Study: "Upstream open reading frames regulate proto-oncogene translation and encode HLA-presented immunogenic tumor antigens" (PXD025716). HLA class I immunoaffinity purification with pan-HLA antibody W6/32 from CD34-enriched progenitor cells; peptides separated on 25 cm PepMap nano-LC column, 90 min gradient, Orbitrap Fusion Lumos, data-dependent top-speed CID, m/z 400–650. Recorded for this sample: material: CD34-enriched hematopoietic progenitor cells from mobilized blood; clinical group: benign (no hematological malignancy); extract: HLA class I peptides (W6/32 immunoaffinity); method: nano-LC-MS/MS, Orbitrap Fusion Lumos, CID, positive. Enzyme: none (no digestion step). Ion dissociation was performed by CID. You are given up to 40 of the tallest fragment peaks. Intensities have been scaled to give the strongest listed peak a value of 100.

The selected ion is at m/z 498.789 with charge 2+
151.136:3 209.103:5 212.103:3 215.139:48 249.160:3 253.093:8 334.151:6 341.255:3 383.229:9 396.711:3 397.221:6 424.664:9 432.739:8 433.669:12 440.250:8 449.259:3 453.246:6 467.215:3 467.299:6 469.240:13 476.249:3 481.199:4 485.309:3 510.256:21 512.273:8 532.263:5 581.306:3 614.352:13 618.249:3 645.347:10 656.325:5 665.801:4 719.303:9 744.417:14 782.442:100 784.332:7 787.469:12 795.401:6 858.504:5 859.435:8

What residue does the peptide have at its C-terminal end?
Valine (V)

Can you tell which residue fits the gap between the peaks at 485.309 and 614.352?
The gap equals 129.043 and corresponds to glutamate (E), which has a residue mass of 129.043.

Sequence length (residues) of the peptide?
10 residues in total.

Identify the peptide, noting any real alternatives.
* KVLGSEPAPV (prob. 0.99)

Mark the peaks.
215.139 = y2, 341.255 = b3, 383.229 = y4, 440.250 = b9^2, 467.299 = b5-18, 485.309 = b5, 512.273 = y5, 614.352 = b6, 656.325 = y7, 782.442 = b8

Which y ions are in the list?
y2, y4, y5 and y7.

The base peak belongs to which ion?
The ion observed at m/z 782.442 is b8. It represents the first 8 residues (KVLGSEPA), charge 1+.

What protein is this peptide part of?
Pleckstrin homology domain-containing family O member 2 (PLEKHO2, Q8TD55), residues 429 to 438.

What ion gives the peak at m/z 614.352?
m/z 614.352 is labelled b6, which refers to the first 6 residues (KVLGSE), charge 1+.